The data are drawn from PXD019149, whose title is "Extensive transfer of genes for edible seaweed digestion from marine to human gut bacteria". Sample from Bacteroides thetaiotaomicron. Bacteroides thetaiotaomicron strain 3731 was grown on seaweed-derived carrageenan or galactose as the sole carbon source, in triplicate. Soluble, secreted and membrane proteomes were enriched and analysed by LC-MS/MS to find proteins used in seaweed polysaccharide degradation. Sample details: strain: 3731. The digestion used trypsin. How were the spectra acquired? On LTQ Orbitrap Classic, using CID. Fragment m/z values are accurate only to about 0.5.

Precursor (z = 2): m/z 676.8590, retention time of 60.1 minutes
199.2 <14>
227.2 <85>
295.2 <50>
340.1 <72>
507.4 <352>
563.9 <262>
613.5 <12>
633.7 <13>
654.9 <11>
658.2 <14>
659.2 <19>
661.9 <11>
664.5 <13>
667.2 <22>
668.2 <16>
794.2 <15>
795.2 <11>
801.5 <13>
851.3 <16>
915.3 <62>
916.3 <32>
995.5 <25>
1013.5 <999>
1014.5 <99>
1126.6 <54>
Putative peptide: ILIPN[Deamidated]GEFYASK
Confidence: probable, 85%
Next best: none of these - outside chance, 15%
Modified residues: deamidation on N5 | Elemental formula: C64H97N13O19 | Precursor error: +0.8 ppm | Explained intensity: 85% | Backbone bonds with an ion: 2 of 11 | Organism: Bacteroides thetaiotaomicron | Neutral mass: 1351.703 Da | Stretches of unproven order: P4-K12
Peak assignments:
m/z 1013.5: y9
m/z 507.4: y9++
m/z 1126.6: y10
m/z 563.9: y10++
m/z 227.2: b2
m/z 340.1: b3
m/z 995.5: y9-H2O
m/z 1014.5: y9 isotope